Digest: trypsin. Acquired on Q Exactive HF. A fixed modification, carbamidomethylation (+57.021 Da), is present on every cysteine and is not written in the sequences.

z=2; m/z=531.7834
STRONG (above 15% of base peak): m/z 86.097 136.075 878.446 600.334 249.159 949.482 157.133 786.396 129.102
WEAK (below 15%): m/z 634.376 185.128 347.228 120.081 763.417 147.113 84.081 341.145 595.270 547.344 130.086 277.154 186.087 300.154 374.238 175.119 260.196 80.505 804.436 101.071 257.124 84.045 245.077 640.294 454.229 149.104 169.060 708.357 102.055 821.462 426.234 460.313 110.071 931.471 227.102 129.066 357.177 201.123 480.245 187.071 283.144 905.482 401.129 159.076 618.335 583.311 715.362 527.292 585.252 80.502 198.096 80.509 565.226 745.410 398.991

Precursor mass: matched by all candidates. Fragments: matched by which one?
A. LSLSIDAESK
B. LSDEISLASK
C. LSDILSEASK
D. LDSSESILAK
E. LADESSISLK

Choice E (LADESSISLK). The matched b and y ions number 3 for A, 3 for B, 3 for C, 2 for D and 11 for E.

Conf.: 90%
Ions assigned: {"84.05": "E-H2O immonium", "84.08": "K-NH3 immonium", "86.10": "L/I immonium", "102.06": "E immonium", "129.10": "y1-H2O", "130.09": "y1-NH3", "147.11": "y1", "157.13": "a2", "159.08": "internal AD-CO", "185.13": "b2", "187.07": "internal AD", "201.12": "internal SI", "245.08": "internal DE", "260.20": "y2", "300.15": "b3", "347.23": "y3", "460.31": "y4", "547.34": "y5", "585.25": "b6-H2O", "634.38": "y6", "745.41": "y7-H2O", "763.42": "y7", "878.45": "y8", "931.47": "y9-H2O", "949.48": "y9"}